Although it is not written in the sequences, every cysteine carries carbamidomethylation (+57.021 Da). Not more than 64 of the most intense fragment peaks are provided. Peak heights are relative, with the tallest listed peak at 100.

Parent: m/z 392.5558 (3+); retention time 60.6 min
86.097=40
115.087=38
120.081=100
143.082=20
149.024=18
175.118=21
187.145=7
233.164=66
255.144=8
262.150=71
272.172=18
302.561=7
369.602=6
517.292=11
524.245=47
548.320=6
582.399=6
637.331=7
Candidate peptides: {"AATLRDYLPR": "fairly high, 90%"}
PTMs: none
Precursor error: -0.2 ppm
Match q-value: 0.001
Protein match: Bifunctional protein GlmU (glmU, A0AAD3ZY69)
Residues: 184-193
Order not fixed by the main ion series: T3-D6, Y7-L8
What each peak is: y1 at 175.118, y2 at 272.172, y4 at 548.320, y8++ at 517.292, b2 at 143.082, y2-NH3 at 255.144, a2 at 115.087, imm. L/I at 86.097

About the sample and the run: Source species: Microbacterium sp. The sample: strain: Viu2A. Protein cleavage by trypsin. What were the spectra measured on? Q Exactive HF.